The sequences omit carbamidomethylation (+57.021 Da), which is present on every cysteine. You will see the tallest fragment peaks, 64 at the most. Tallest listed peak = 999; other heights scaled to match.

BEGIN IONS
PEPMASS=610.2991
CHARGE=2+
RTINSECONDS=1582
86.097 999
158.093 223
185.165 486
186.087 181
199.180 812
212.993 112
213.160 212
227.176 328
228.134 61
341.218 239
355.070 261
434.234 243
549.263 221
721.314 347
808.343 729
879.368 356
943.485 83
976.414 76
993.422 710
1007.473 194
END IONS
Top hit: LLNASGDDGTTR
Reliability: 0.99
Modified residues: none; Theoretical neutral mass: 1218.5840 Da; Precursor error: -0.3 ppm; Precursor neutral mass: 1218.584 Da; Order not shown by the fragments: G6-D7, G9-R12
Fragment annotation: 86.10: imm L/I; 158.09: y1-17; 186.09: int. NA; 199.18: a2; 227.18: b2; 228.13: int. LN; 341.22: b3; 434.23: y4; 549.26: y5; 721.31: y7; 808.34: y8; 879.37: y9; 993.42: y10

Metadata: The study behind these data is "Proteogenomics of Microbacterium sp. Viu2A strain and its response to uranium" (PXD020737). The sample is from Microbacterium sp. Digestion was done with trypsin. Acquisition was done on Q Exactive HF.